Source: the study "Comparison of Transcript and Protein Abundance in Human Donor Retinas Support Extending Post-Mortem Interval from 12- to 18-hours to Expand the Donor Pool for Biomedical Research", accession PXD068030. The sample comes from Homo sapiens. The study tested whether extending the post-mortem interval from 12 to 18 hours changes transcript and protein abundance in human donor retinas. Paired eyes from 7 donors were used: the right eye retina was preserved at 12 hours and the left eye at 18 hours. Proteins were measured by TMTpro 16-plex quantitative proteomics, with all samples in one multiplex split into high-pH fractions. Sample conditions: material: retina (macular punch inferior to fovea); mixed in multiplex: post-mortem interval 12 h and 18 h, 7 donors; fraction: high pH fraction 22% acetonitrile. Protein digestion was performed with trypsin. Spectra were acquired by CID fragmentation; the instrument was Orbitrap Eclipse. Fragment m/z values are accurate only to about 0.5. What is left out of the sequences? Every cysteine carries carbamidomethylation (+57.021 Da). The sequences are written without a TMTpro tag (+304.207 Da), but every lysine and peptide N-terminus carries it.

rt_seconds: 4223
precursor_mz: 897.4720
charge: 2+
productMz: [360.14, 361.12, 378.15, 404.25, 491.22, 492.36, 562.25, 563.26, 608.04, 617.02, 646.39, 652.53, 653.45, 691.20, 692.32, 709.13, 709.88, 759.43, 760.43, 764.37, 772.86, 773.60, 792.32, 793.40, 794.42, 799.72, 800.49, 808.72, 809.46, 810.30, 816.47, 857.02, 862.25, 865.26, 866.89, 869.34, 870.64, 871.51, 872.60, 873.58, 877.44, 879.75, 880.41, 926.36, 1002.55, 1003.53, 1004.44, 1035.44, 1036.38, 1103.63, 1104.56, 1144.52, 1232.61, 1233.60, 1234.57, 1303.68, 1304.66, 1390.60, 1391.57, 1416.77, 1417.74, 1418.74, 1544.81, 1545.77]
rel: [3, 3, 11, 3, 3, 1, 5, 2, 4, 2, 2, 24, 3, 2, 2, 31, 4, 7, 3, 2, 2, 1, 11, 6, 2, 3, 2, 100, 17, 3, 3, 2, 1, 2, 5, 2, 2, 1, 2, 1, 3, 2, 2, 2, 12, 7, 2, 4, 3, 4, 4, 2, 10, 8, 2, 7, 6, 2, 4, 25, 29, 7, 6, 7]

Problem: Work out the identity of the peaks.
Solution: {"378.15": "y3", "491.22": "y4", "562.25": "y5", "691.20": "y6", "792.32": "y7", "1035.44": "y10", "1390.60": "y13", "404.25": "b1", "646.39": "b3", "759.43": "b4", "816.47": "b5", "1002.55": "b7", "1103.63": "b8", "1232.61": "b9", "1303.68": "b10", "1416.77": "b11", "1544.81": "b12", "360.14": "y3-H2O", "563.26": "y5 iso1", "760.43": "b4 iso1", "793.40": "y7 iso1", "1003.53": "b7 iso1", "1036.38": "y10 iso1", "1233.60": "b9 iso1", "1304.66": "b10 iso1"}

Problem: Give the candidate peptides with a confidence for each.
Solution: VNQIGSVTEAIQAC (prob. 0.99)

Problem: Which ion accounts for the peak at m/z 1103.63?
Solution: You are looking at b8 at m/z 1103.63, which corresponds to the first 8 residues (VNQIGSVT), charge 1+.